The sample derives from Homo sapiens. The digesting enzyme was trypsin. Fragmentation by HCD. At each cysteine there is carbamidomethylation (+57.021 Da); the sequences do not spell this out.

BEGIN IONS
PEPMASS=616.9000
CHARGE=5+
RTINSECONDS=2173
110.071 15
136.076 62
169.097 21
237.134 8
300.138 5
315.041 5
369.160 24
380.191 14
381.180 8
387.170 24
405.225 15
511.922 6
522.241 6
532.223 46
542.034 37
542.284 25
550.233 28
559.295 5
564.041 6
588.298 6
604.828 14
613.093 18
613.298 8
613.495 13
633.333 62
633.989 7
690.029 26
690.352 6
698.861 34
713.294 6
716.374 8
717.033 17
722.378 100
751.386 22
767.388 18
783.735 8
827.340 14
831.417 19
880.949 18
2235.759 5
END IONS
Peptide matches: {"(+42.01)-AGMSYYNSPGLHVQHMGTSHGITRPSPR": "90%"}
Modified residues: acetylation on the N-terminus
Elemental formula: C132H202N42O40S2
Intensity explained: 56%
From protein: Coiled-coil domain-containing protein 6 (CCDC6, Q16204)
Observed mass: 3079.464 Da
Residues the ladder does not order: A1-N7, G10-H12, T18-R28
Fragment annotation:
mz,ion
110.071,imm H
136.076,imm Y
237.134,int(HV)
405.225,int(PGLH)
511.922,y14^3+
604.828,y11^2+
613.298,precursor-H2O^5+
613.495,precursor-NH3^5+
633.333,y12^2+
690.029,y19^3+
690.352,y13-NH3^2+
698.861,y13^2+
722.378,y20^3+
751.386,y21^3+
767.388,y14^2+
831.417,y15^2+
880.949,y16^2+